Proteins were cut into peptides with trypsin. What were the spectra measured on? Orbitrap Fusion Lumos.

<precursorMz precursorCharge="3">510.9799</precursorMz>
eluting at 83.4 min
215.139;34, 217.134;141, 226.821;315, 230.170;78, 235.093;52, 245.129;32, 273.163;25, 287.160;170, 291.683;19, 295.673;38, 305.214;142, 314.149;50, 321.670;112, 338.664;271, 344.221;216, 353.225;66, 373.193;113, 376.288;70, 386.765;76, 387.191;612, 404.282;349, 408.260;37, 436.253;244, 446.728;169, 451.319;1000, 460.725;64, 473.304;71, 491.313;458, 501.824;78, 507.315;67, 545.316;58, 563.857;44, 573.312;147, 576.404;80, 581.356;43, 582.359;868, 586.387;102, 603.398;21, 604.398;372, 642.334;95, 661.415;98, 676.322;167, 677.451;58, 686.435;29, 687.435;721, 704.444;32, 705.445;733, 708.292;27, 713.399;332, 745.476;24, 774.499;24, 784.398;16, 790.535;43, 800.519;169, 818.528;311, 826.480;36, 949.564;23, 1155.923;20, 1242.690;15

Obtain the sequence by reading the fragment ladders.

From precursor m/z 510.9799 and charge 3+, the neutral mass comes to 1529.918 Da.

Start at 19.018 (water plus a proton) and follow the y series from the C-terminus:
y1 451.319: +432.301 = K(+304.21)
y2 582.359: +131.040 = M
y3 713.399: +131.040 = M
y4 826.480: +113.081 = L/I
Last y ion to MH+: 704.45 = unidentified residues

From a start of one proton (1.007), the b ions read from the N-terminal end:
b1 404.282: +403.275 = V with the terminal +304.21
b2 491.313: +87.031 = S
b3 604.398: +113.085 = L/I
b4 705.445: +101.047 = T
b5 818.528: +113.083 = L/I
b6 949.564: +131.036 = M
Final b -> MH+ less water: 563.35 = maybe K(+304.21) + M; order not shown

It matches (+304.21)-VSLTLMMK(+304.21), which is 1529.917 Da by calculation. Note that the steps do not separate L from I.

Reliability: 0.99
Labelled peaks: 451.319 y1 | 582.359 y2 | 705.445 b4 | 687.435 b4-H2O | 491.313 b2 | 604.398 b3 | 404.282 b1 | 713.399 y3 | 818.528 b5 | 800.519 b5-H2O | 305.214 cleaved tag | 586.387 b3-H2O | 576.404 a3 | 473.304 b2-H2O | 376.288 a1 | 677.451 a4 | 790.535 a5 | 826.480 y4 | 215.139 LT internal | 245.129 LM internal | 949.564 b6 | 291.683 y2++